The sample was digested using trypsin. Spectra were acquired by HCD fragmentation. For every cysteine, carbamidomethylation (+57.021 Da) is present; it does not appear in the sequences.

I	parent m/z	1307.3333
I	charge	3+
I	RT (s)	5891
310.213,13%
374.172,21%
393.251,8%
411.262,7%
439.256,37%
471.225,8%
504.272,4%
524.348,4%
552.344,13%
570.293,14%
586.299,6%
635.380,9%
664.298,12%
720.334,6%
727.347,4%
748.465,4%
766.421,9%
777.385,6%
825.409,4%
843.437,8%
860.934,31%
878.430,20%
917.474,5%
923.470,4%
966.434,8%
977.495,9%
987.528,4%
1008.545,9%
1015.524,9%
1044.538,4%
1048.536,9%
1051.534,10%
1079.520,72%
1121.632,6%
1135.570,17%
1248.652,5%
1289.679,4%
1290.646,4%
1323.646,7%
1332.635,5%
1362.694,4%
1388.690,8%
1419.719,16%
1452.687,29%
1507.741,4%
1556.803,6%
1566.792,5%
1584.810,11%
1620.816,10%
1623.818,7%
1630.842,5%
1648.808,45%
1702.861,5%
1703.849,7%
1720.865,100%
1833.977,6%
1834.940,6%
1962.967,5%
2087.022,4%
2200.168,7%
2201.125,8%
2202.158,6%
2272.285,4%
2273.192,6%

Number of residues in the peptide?
35 residues.

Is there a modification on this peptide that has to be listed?
Yes, modified as follows: oxidation on M7.

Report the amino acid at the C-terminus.
K, lysine.

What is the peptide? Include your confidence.
YGIRDDM[Oxidation]VLPFEPVPVIEIPGFGNLSAVTICDELK
Conf.: 99%

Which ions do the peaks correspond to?
y4	504.272
y5 +C	664.298
y6 +I	777.385
y7 +T	878.430
y8 +V	977.495
y9 +A	1048.536
y10 +S	1135.570
y11 +L	1248.652
y12 +N	1362.694
y13 +G	1419.719
y14 +F	1566.792
y15 +G	1623.818
y16 +P	1720.865
y16^2+	860.934
y17^2+ +I	917.474
y18 +E	1962.967
b6	720.334
b8 +M[Oxidation]V	966.434
b9 +L	1079.520
b11 +PF	1323.646
b12 +E	1452.687
b14 +PV	1648.808
y16-H2O	1702.861
y16-NH3	1703.849
b9-CH4SO	1015.524
b12-CH4SO	1388.690
b14-CH4SO	1584.810
a14	1620.816
int VLP	310.213
int PFE	374.172
int PVPV	393.251
int PVIE	439.256
int PFEP	471.225
int PVIEI	552.344
int PFEPV	570.293
int PGFGNL	586.299
int PVPVIE	635.380

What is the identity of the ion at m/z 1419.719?
m/z 1419.719 = y13; the last 13 residues (GNLSAVTICDELK), charge 1+.

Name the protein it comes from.
Leucine--tRNA ligase, cytoplasmic (LARS1, Q9P2J5), residues 416 to 450.

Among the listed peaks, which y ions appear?
y4, y5, y6, y7, y8, y9, y10, y11, y12, y13, y14, y15, y16, y17 and y18.